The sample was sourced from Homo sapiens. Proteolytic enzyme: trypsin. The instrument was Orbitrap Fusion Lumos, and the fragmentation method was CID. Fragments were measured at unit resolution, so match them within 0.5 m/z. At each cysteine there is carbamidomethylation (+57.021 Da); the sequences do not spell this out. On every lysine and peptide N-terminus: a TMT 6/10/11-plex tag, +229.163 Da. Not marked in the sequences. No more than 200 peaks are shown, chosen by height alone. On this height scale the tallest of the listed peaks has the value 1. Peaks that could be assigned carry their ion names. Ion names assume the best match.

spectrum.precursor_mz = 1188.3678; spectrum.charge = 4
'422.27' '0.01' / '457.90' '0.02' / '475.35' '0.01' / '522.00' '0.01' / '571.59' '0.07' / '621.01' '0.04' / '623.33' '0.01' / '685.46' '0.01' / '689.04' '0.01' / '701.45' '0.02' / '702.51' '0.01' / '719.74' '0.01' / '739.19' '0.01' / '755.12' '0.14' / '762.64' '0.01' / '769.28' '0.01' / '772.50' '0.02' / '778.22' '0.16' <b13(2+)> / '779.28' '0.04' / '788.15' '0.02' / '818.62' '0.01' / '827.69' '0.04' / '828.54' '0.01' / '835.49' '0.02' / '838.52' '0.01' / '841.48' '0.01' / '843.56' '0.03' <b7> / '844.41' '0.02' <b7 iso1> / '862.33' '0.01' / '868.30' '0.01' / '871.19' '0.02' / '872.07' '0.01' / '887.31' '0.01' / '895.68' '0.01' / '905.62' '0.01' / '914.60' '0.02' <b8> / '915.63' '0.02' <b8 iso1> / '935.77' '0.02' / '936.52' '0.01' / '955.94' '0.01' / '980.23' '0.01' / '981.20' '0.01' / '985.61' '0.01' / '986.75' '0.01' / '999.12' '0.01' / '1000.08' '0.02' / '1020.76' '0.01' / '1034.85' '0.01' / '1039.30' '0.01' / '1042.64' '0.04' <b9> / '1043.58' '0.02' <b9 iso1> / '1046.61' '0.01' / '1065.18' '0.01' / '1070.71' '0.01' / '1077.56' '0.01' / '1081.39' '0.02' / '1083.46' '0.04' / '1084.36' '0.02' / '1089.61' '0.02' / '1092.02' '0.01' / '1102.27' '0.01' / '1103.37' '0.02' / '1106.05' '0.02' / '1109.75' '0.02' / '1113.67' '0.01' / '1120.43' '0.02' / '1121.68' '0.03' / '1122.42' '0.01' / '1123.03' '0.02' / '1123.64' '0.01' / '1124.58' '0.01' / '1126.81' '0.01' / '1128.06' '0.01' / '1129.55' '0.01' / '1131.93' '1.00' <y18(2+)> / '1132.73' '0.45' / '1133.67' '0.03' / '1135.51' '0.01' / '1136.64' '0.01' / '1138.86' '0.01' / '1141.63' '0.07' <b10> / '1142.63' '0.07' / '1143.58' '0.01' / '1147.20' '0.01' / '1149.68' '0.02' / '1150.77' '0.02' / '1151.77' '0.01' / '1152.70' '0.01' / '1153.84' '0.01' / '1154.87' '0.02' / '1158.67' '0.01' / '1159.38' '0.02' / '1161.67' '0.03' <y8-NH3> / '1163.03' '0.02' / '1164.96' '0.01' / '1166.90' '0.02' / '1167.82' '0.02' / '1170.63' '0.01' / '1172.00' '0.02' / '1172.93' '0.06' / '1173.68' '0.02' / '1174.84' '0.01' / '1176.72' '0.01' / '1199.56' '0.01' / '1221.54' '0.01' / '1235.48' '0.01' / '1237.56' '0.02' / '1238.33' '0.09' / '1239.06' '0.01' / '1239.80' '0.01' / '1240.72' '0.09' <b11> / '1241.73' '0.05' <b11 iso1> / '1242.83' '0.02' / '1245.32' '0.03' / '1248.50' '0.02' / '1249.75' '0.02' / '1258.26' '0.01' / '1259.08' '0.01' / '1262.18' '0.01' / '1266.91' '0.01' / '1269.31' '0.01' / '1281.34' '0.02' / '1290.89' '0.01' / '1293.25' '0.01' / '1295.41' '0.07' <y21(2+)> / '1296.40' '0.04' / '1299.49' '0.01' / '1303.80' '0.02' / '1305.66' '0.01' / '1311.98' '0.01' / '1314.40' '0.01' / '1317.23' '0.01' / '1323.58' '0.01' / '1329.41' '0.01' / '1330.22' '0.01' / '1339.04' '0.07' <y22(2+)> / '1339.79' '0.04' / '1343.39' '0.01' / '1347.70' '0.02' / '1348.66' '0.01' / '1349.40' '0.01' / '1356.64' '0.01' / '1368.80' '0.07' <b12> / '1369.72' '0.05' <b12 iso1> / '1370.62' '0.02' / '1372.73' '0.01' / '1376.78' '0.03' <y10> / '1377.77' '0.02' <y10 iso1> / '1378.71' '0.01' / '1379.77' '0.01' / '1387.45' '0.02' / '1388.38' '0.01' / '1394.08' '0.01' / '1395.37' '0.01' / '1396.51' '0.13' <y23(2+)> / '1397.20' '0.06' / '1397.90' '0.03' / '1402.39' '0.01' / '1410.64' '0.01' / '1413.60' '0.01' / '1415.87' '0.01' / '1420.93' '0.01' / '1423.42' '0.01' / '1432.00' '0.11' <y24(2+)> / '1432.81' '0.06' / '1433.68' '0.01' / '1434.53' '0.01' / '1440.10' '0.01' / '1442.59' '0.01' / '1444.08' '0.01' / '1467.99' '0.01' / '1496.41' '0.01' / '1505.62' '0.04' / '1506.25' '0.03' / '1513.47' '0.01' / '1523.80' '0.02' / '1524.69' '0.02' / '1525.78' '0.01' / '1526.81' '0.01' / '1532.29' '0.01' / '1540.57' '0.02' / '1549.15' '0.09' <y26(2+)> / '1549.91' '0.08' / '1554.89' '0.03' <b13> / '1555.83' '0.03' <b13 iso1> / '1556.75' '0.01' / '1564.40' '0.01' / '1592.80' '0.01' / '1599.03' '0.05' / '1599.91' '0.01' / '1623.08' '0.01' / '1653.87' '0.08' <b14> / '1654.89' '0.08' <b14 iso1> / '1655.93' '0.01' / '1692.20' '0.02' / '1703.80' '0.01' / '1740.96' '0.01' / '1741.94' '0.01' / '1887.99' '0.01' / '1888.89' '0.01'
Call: GSTPEAAAQVVQWVSFADSDIVPPASTWVFPTLGIMHHNK picked at isotope +1, probability 0.55; or GSTPEAAAQVVQWVSFADSDIVPPASTWVFPTLGIMHHN(+0.98)K, probability 0.20